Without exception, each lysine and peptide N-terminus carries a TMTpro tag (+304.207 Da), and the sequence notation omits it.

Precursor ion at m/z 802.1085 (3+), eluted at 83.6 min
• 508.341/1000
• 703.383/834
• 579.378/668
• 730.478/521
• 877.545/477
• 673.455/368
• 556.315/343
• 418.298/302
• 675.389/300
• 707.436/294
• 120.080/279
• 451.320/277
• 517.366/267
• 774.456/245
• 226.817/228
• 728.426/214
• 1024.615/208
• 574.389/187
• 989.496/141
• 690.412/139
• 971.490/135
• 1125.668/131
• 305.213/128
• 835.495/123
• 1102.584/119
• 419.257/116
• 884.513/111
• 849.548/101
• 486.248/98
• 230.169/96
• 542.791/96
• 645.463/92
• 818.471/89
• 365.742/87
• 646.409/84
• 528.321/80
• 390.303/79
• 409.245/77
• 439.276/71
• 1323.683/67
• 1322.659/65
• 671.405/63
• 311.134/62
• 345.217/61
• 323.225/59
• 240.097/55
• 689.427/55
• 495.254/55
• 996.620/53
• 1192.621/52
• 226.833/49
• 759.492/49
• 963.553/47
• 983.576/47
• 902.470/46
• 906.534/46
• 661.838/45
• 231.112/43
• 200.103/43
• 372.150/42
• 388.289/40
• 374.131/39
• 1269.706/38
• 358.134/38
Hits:
#1 LVGVGFFTSGGN(deam)GAQQAGK - 95%
Modified residues: deamidation on N12
Intensity explained: 58%
Cleavages seen: 17 of 18
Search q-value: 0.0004
Residues whose order the peaks leave open: G11-N12
Fragment annotation:
y1 451.320
y2 508.341
y3 579.378
y4 707.436
y5 835.495
y6 906.534
y7 963.553
y10 1192.621
b1 418.298
b2 517.366
b3 574.389
b4 673.455
b5 730.478
b6 877.545
b7 1024.615
b8 1125.668
b10 1269.706
y4-H2O 689.427
y4-NH3 690.412
y5-NH3 818.471
a1 390.303
a4 645.463
a6 849.548
a7 996.620
int(AQ) 200.103
int(N(deam)GAQ) 372.150
F immonium 120.080
whole tag 305.213

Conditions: Enzyme: trypsin. Instrument for these spectra: Orbitrap Fusion Lumos.